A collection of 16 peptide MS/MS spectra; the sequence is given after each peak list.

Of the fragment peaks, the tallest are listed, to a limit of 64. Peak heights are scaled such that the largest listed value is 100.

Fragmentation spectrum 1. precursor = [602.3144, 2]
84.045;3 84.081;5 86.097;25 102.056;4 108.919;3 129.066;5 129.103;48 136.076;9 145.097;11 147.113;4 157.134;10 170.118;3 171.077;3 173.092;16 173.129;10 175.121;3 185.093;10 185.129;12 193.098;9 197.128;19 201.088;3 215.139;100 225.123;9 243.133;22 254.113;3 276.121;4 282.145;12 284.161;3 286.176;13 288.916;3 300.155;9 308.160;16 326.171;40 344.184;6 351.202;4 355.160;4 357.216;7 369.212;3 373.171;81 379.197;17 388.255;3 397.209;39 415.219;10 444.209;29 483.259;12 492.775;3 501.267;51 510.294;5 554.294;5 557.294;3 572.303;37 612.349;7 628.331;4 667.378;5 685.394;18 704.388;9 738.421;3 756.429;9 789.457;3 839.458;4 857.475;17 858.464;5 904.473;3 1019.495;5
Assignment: LADAETSQGALK
Reliability: fairly confident
Marked peaks: y1-H2O (129.103), immonium L/I (86.097), b3-H2O (282.145), b2 (185.129), a2 (157.134), y7 (704.388), b3 (300.155), y7-NH3 2+ (344.184), immonium K-NH3 (84.081), y10 (1019.495), y1 (147.113), immonium E (102.056), immonium E-H2O (84.045), y9 (904.473), y4 (388.255)

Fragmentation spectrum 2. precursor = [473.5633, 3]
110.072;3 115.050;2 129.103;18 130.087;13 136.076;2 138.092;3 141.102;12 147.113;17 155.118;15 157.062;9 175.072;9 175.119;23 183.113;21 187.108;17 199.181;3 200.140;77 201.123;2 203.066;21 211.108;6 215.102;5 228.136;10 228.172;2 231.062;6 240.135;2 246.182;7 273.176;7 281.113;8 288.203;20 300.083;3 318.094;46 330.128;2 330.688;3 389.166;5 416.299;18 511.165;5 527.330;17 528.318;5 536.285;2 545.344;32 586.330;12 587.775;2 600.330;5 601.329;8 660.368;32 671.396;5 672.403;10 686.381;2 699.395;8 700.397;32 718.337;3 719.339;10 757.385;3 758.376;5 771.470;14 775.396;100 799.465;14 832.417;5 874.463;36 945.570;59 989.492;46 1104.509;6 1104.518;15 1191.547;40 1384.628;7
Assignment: NLSDDVDDEKLR
Reliability: confident
Marked peaks: y6 (775.396), a2 (200.140), y8 (989.492), SDD internal (318.094), y10 (1191.547), y7 (874.463), y5 (660.368), y4 (545.344), y1 (175.119), LS-H2O internal (183.113), SD internal (203.066), y2 (288.203), y3 (416.299), DV-CO internal (187.108), y4-H2O (527.330), y9 (1104.518), b2 (228.136), SD-CO internal (175.072), y4 2+ (273.176), b2-NH3 (211.108), DD internal (231.062), DV internal (215.102), y6-NH3 (758.376), y4-NH3 (528.318), y6-H2O (757.385), y5 2+ (330.688), SDD-H2O internal (300.083), DDV internal (330.128), LS internal (201.123)

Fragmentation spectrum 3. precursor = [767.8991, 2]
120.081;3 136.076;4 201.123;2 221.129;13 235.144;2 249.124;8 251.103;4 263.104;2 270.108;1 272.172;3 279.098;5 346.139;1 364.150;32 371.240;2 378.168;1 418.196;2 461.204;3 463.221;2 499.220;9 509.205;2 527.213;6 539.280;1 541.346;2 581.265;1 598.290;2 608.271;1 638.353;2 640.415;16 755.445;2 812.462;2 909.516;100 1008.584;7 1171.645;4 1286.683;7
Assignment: TFDYVPGDVGIVPR
Reliability: confident
Source protein: Cupin type-1 domain-containing protein (BJF96_g6168, A0A2J8DTG0)
Location: 366-379
Marked peaks: y9 (909.516), b3 (364.150), y6 (640.415), a2 (221.129), a4 (499.220), b2 (249.124), y10 (1008.584), y12 (1286.683), b4 (527.213), DY internal (279.098), DY-CO internal (251.103), immonium Y (136.076), y11 (1171.645), immonium F (120.081), y2 (272.172), FD internal (263.104), y8 (812.462), y7 (755.445), b4-H2O (509.205), y5 (541.346), y3 (371.240), PGD internal (270.108), b3-H2O (346.139), PGDVGI internal (539.280), DYV internal (378.168), b5-H2O (608.271)

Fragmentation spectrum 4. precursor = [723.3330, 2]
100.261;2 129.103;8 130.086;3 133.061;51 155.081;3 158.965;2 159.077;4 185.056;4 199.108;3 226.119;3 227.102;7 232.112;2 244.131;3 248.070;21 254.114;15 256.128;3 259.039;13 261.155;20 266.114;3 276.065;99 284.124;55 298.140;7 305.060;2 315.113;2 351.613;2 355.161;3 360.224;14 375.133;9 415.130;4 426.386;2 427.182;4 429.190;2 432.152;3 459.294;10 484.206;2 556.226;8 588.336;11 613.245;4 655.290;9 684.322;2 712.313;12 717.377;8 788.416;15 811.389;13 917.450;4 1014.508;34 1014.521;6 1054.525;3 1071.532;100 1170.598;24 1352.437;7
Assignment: DC(+57.02)VGPEAEEVVNK
Reliability: confident
Marked peaks: y10 (1071.532), b2 (276.065), GPE internal (284.124), y9 (1014.508), y11 (1170.598), a2 (248.070), y2 (261.155), y7 (788.416), y3 (360.224), y5 (588.336), y4 (459.294), PEAEEV internal (655.290), b3 (375.133), y6 (717.377), PEAEE internal (556.226), y1-H2O (129.103), PE internal (227.102), PEA internal (298.140), y8 (917.450), PEAE internal (427.182), GPE-H2O internal (266.114), GPEA internal (355.161), GP internal (155.081), y2-NH3 (244.131), b4 (432.152), PE-CO internal (199.108), y1-NH3 (130.086)

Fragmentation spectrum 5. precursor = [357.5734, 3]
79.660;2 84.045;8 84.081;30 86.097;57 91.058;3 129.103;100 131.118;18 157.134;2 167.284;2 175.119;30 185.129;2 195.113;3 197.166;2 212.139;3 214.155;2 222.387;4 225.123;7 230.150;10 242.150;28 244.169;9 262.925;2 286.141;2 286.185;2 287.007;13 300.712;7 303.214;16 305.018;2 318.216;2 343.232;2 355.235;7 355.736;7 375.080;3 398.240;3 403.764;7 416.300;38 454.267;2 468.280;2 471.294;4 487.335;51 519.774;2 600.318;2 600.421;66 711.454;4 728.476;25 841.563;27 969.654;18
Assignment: TKLQLALKR
Reliability: confident
Source protein: 60S ribosomal protein L44 (BJF96_g7052, A0A2J8FA99)
Location: 79-87
Marked peaks: y5 (600.421), immonium L/I (86.097), y4 (487.335), y3 (416.300), immonium K-NH3 (84.081), y1 (175.119), LQ internal (242.150), y7 (841.563), y6 (728.476), y8 (969.654), y2 (303.214), b2 (230.150), y4 2+ (244.169), immonium Q-NH3 (84.045), LQL internal (355.235), y5 2+ (300.712), y6-NH3 (711.454), b4 (471.294), b2-H2O (212.139), LQ-CO internal (214.155), b4-NH3 (454.267), LA internal (185.129), b3 (343.232), LA-CO internal (157.134), y2-NH3 (286.185)

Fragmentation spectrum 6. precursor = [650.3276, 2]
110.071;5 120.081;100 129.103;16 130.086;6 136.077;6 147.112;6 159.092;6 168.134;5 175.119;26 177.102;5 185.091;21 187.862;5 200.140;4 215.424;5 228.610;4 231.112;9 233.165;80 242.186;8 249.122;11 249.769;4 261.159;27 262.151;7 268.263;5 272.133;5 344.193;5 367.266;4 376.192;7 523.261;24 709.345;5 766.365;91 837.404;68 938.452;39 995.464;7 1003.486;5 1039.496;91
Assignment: LFTTAGWFSNR
Reliability: confident
Marked peaks: immonium F (120.081), y9 (1039.496), y6 (766.365), a2 (233.165), y7 (837.404), y8 (938.452), b2 (261.159), y1 (175.119), y4 (523.261), FT internal (249.122), FT-H2O internal (231.112), y3 (376.192), immonium W (159.092), y5 (709.345), b3-H2O (344.193), y2-NH3 (272.133)

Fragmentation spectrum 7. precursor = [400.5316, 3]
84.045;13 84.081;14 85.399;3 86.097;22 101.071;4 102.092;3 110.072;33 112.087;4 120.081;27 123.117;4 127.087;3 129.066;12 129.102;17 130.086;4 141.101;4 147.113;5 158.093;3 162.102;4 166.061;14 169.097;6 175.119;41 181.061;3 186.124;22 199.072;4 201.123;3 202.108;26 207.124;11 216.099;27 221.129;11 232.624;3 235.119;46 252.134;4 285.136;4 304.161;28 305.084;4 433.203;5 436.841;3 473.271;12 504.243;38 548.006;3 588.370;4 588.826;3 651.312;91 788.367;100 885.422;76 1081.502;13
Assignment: TNVPHFAEER
Reliability: confident
Source protein: Sulfite oxidase (BJF96_g10197, A0A2J8CWI5)
Location: 15-24
Marked peaks: y6 (788.367), y5 (651.312), y7 (885.422), PH internal (235.119), y1 (175.119), y4 (504.243), immonium H (110.072), y2 (304.161), immonium F (120.081), b2 (216.099), immonium E-H2O (84.045), y9-NH3 (1081.502), PH-CO internal (207.124), y3 (433.203), HF internal (285.136), b2-NH3 (199.072), immonium R-NH3 (112.087), y1-NH3 (158.093)

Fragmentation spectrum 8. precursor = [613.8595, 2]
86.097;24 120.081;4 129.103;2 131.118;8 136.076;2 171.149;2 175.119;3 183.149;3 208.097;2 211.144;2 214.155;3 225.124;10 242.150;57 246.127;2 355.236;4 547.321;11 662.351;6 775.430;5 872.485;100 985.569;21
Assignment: IQIPLDALTSR
Reliability: confident
Source protein: PRA1 family protein (BJF96_g10107, A0A2J8FKR5)
Location: 4-14
Marked peaks: y8 (872.485), b2 (242.150), immonium L/I (86.097), y9 (985.569), y5 (547.321), b2-NH3 (225.124), y6 (662.351), y7 (775.430), b3 (355.236), a2 (214.155), y1 (175.119), IP-CO internal (183.149), IP internal (211.144)

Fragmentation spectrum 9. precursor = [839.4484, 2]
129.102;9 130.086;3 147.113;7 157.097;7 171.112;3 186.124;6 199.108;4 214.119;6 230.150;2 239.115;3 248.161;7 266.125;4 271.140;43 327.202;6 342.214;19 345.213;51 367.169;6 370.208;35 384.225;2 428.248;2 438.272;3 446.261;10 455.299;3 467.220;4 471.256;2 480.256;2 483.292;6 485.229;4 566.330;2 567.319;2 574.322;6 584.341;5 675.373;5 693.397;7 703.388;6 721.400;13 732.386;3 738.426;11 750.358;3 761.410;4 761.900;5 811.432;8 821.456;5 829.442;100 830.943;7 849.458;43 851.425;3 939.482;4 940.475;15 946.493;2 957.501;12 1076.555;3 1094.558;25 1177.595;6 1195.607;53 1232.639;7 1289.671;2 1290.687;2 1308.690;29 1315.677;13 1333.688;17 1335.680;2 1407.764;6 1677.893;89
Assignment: GVNVITHQPGTGATPTK
Reliability: confident
Marked peaks: y9 (829.442), parent (1677.893), y12 (1195.607), y3 (345.213), b8 (849.458), b3 (271.140), b4 (370.208), y13 (1308.690), y11 (1094.558), a4 (342.214), b14 (1333.688), y10-NH3 (940.475), b14-H2O (1315.677), b7 (721.400), y10 (957.501), y4 (446.261), a2 (129.102), y9-H2O (811.432), b13 (1232.639), parent-NH3 2+ (830.943), y2 (248.161), y1 (147.113), b2 (157.097), y14 (1407.764), VN-CO internal (186.124), y3-H2O (327.202), y6 (574.322), y12-H2O (1177.595), b7-H2O (703.388), VN internal (214.119), b5 (483.292), b6 (584.341), y7 (675.373), TP internal (199.108), HQ internal (266.125), y10-H2O (939.482), y15 2+ (761.410), TP-CO internal (171.112), TH internal (239.115), y8 (732.386), a5 (455.299), y1-NH3 (130.086), y11-H2O (1076.555), y13-H2O (1290.687), y2-H2O (230.150), y4-H2O (428.248), b6-H2O (566.330), ITHQ internal (480.256), b6-NH3 (567.319)

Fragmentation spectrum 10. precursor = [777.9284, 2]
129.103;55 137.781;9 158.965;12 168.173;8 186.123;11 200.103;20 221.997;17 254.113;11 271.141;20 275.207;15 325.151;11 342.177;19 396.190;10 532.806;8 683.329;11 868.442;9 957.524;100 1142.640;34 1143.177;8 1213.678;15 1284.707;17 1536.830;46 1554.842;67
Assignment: QAAAAGKPVEEEVKK
Reliability: fairly confident
Marked peaks: y8 (957.524), parent (1554.842), y1-H2O (129.103), y10 (1142.640), b2 (200.103), b3 (271.141), b4 (342.177), y12 (1284.707), y11 (1213.678), y2 (275.207), b4-NH3 (325.151), b3-NH3 (254.113), GK internal (186.123), b5-NH3 (396.190)

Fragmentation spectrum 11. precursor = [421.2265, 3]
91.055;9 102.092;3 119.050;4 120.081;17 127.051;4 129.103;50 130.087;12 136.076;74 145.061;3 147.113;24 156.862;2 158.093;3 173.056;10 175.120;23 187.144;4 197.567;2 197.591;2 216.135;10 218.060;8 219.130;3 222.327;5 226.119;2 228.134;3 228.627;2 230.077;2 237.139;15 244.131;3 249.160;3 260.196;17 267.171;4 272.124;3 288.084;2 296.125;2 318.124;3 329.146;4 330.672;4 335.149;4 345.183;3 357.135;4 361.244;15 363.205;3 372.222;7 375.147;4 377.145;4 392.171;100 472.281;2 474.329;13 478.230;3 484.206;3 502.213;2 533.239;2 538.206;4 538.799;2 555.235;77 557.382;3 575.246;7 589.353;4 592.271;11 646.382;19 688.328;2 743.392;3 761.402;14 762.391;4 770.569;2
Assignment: TKDGVDGDLTLK
Reliability: confident
Marked peaks: y1-H2O (129.103), y1 (147.113), y6 (646.382), y2 (260.196), y3 (361.244), y7 (761.402), y4 (474.329), y1-NH3 (130.087), y5 (589.353), y7-H2O (743.392)

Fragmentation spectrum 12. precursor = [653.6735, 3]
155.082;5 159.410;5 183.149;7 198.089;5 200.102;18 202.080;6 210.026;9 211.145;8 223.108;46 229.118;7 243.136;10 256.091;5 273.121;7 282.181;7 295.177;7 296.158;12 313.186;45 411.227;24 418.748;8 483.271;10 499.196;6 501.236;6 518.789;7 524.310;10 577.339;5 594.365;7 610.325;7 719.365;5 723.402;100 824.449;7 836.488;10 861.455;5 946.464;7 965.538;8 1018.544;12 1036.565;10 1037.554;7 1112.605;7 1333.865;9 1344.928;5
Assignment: QAIPLAELEAVESGGASLFG
Reliability: fairly confident
Source protein: Ribosomal protein YMR-31 (BJF96_g3105, A0A2J8D8V9)
Location: 118-137
Marked peaks: b7 (723.402), y2 (223.108), b3 (313.186), PLAE internal (411.227), b2 (200.102), b3-NH3 (296.158), b10-H2O (1018.544), PLAEL internal (524.310), b8 (836.488), EL internal (243.136), b10 (1036.565), IP internal (211.145), b9 (965.538), VE internal (229.118), b3-H2O (295.177), SGGA internal (273.121), IP-CO internal (183.149), AIP internal (282.181), b6 (594.365), SGG internal (202.080), b6-NH3 (577.339)

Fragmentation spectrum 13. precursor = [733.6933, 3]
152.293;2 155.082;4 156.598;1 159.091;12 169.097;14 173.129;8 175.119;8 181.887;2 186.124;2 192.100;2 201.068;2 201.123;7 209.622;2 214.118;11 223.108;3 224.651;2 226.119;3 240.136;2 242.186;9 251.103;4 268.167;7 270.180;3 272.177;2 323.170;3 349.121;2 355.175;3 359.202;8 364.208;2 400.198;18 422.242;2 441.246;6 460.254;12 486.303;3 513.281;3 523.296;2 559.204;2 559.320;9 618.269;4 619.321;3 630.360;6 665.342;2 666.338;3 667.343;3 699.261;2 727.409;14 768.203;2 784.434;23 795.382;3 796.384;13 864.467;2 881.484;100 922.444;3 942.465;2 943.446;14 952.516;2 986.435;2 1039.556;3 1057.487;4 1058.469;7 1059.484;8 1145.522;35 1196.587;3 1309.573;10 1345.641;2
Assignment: VNWITSSEDGASAPGPAVTPSR
Reliability: confident
Marked peaks: y9 (881.484), y8 (784.434), b3 (400.198), AP internal (169.097), y7 (727.409), y4 (460.254), immonium W (159.091), b2 (214.118), y5 (559.320), VT-CO internal (173.129), y1 (175.119), y3 (359.202), VT internal (201.123), PAV internal (268.167), y9 2+ (441.246), y6 (630.360), PG internal (155.082), y11 (1039.556), APGP internal (323.170), APG internal (226.119), b4 (513.281), y10 (952.516), PGPAV internal (422.242), y9-NH3 (864.467), y7 2+ (364.208), a2 (186.124)

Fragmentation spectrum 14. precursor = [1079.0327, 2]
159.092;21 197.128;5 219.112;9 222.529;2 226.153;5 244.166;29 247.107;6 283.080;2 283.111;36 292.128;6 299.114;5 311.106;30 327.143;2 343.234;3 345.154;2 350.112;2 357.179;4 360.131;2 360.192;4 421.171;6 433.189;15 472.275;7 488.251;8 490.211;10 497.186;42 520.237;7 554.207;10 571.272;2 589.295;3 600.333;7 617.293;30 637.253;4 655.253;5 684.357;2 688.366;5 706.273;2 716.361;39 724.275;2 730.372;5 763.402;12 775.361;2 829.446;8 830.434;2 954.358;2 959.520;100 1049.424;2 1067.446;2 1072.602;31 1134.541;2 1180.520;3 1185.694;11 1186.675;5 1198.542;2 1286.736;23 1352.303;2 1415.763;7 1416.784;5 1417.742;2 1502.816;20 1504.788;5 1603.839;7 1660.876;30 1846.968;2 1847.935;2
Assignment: M(+15.99)YWGTSETLLPVYQEVPK
Reliability: confident
Source protein: ATP citrate synthase (BJF96_g365, A0A2J8D2Y1)
Location: 83-100
Marked peaks: y8 (959.520), b3 (497.186), PVYQEV internal (716.361), a2 (283.111), y9 (1072.602), y15 (1660.876), b2 (311.106), PVYQE internal (617.293), y2 (244.166), y11 (1286.736), immonium W (159.092), y13 (1502.816), b3-CH4SO (433.189), y6 (763.402), y10 (1185.694), b4 (554.207), b4-CH4SO (490.211), PVYQ internal (488.251), y5 (600.333), y14 (1603.839), y4 (472.275), y12 (1415.763), VYQE internal (520.237), YQ internal (292.128), YQE internal (421.171), b2-CH4SO (247.107), PV internal (197.128), b5 (655.253), y2-H2O (226.153), PVY internal (360.192), QEV internal (357.179), b5-H2O (637.253), b10-H2O (1180.520), y3 (343.234), b9-H2O (1067.446), y16 (1846.968), WGT-H2O internal (327.143), b8-H2O (954.358), b10-CH4SO (1134.541), b6-H2O (724.275), WGT internal (345.154), b10 (1198.542)

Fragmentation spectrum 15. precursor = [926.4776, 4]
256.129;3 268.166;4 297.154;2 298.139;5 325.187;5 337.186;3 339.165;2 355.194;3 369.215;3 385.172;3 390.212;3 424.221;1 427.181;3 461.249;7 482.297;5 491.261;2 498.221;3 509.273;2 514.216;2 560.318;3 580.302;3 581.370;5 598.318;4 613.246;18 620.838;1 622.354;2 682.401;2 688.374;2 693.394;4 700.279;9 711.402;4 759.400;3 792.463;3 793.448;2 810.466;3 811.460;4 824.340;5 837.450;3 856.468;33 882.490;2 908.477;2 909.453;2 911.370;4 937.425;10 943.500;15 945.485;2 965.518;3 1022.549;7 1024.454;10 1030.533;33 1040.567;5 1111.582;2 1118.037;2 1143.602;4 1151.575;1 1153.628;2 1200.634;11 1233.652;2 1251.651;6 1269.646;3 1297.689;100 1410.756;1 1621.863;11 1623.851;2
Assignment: ASAPGTLIVTEATGISPAEEADPNLPGISSPAQVAGWK
Reliability: confident
Marked peaks: y13 (1297.689), y8 (856.468), y10 (1030.533), PAEEAD internal (613.246), y9 (943.500), y16 (1621.863), y12 (1200.634), y4 (461.249), b11-H2O (1022.549), b14-H2O (1251.651), PGTLI internal (482.297), b11 (1040.567), PAE internal (298.139), PNL internal (325.187), b8-H2O (693.394), b8 (711.402), LPG internal (268.166), y11 (1143.602), b7 (598.318), PGTL internal (369.215), PAEEA internal (498.221), b9-H2O (792.463), b7-H2O (580.302), b14 (1269.646), y3 (390.212), GISP internal (355.194), SAP internal (256.129), SPAE internal (385.172), b9 (810.466), PAEE internal (427.181), y7 (759.400), y5 (560.318), b12 (1111.582), PAQ internal (297.154), y6 (688.374), y14 (1410.756)

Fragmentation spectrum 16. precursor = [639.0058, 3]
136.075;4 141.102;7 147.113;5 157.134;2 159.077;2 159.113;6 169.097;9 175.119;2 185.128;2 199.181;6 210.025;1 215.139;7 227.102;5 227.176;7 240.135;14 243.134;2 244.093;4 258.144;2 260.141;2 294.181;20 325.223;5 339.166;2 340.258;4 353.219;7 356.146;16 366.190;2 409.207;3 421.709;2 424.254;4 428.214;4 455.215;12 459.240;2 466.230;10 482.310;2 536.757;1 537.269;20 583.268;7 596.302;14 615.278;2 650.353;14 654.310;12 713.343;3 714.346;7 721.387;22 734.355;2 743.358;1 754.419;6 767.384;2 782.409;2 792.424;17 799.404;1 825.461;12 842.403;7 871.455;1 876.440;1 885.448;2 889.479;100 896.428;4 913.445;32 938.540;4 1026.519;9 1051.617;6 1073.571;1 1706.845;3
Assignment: MKPEEVQALPAALAGDFK
Reliability: confident
Marked peaks: y9 (889.479), b8 (913.445), y7 (721.387), y5 (537.269), y2 (294.181), y8 (792.424), PEE internal (356.146), PAA internal (240.135), y6 (650.353), PEEV internal (455.215), PEEVQA internal (654.310), y4 (466.230), PA internal (169.097), b9 (1026.519), PEEVQ internal (583.268), b7 (842.403), ALPA internal (353.219), PA-CO internal (141.102), b6 (714.346), y1 (147.113), PE internal (227.102), AGD internal (244.093), PAALA internal (424.254), b8-NH3 (896.428), EVQA internal (428.214), y3 (409.207), b5 (615.278), AL internal (185.128), a8 (885.448), AL-CO internal (157.134), b2 (260.141), b7 2+ (421.709), b17-NH3 2+ (876.440), y9-H2O (871.455)

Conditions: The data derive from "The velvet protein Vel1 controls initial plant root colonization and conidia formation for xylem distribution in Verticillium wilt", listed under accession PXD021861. Organism(s): Verticillium dahliae JR2. The proteins had been digested by trypsin. Spectra were acquired on Q Exactive HF. Peaks come from MaxQuant's processed lists, in which most multiply charged fragments are given as 1+.